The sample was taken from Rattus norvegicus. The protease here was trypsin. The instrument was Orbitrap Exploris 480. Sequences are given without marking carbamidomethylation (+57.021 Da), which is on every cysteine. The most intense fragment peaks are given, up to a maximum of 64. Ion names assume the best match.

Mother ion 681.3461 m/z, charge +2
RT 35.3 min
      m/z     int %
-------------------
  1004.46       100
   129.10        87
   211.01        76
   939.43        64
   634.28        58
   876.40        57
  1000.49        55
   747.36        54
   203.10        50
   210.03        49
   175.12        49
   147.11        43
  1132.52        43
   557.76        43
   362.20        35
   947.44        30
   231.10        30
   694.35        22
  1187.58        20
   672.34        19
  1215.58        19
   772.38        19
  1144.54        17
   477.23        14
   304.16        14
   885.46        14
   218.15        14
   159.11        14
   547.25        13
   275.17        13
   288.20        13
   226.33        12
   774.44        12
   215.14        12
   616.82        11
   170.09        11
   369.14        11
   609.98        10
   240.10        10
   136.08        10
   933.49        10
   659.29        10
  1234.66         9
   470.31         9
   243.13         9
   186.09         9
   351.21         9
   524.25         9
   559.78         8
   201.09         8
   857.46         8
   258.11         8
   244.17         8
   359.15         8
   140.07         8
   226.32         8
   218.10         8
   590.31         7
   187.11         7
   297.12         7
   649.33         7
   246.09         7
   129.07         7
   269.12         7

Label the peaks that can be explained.
147.11	y1 +K
218.15	y2 +A
275.17	y3 +G
362.20	y4 +S
477.23	y5 +D
590.31	y6 +I
616.82	y11^2
659.29	b5
772.38	b6 +L
885.46	b7 +I
1000.49	b8 +D
1144.54	b10 +SG
1215.58	b11 +A
129.10	y1-18
269.12	b2-17
857.46	a7
1187.58	a11
672.34	precursor-18^2

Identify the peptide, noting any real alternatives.
1. ERVCNLIDSGAK, 99%

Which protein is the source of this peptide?
Methylmalonate-semialdehyde/malonate-semialdehyde dehydrogenase [acylating], mitochondrial (Aldh6a1, Q02253), residues 365 to 376.

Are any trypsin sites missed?
1 skipped, after R2.

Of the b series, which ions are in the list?
b5, b6, b7, b8, b10 and b11.

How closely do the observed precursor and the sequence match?
Taking 681.3457 as the calculated m/z, the error equals +0.5 ppm.